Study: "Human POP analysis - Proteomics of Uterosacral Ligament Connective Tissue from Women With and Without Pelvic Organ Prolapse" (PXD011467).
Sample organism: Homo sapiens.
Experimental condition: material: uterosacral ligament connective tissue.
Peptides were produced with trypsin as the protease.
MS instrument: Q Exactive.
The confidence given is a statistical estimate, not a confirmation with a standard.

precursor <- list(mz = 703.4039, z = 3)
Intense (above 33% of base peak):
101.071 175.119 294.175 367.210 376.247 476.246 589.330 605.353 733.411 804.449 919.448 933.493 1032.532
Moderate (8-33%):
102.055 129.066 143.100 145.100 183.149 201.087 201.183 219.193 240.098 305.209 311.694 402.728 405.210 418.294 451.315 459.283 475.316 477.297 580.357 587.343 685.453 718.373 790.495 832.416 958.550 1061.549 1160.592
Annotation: Imm-E = 102.055 | tag ion = 305.209 | b1 = 418.294 | y1 = 451.315 | b2 = 475.316 | y2 = 580.357 | b4 = 685.453 | y4 = 790.495 | b7 = 958.550
Likeliest peptide: (+304.21)-LGPISADSTTAPLEK(+304.21) - 0.90
Precursor mass error: -4.1 ppm
Explained intensity: 17%
Protein's organism: Homo sapiens
Observed mass: 2107.190 Da